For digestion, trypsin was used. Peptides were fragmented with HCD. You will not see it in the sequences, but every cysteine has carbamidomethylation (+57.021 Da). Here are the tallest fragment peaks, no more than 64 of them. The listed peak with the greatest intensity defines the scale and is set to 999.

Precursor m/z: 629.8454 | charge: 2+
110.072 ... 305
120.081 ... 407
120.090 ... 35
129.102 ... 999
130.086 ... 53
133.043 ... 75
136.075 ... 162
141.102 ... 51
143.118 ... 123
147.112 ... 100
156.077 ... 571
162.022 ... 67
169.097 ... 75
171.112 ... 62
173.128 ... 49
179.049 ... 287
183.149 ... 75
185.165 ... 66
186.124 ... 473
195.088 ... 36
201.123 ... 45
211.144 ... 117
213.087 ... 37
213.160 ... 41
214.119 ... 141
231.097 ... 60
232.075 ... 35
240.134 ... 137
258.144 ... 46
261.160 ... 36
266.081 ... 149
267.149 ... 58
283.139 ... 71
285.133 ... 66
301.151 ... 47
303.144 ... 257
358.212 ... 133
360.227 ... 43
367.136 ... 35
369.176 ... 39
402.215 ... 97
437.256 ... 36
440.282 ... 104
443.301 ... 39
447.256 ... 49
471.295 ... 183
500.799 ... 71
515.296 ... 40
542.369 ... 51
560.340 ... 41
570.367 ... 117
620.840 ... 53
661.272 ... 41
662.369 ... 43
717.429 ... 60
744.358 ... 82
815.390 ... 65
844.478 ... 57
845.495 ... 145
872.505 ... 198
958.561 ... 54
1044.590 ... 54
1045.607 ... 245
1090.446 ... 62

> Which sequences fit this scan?
EEKPLFLVFH - near certain, 99%

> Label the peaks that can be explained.
ion	m/z
imm(H)	110.07
imm(F)	120.08
y1	156.08
a2	231.10
y2-H2O	285.13
y2	303.14
int. PLF	358.21
int. FLV	360.23
b3-H2O	369.18
y3	402.22
int. PLFL	471.30
y8²⁺	500.80
y4	515.30
int. PLFLV	570.37
precursor-H2O²⁺	620.84
y5	662.37
int. PLFLVF	717.43
y7	872.51

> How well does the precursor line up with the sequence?
Using the theoretical m/z of 629.8452, one obtains an error of +0.4 ppm.

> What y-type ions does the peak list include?
y1, y2, y3, y4, y5, y7 and y8.

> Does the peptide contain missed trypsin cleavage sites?
None.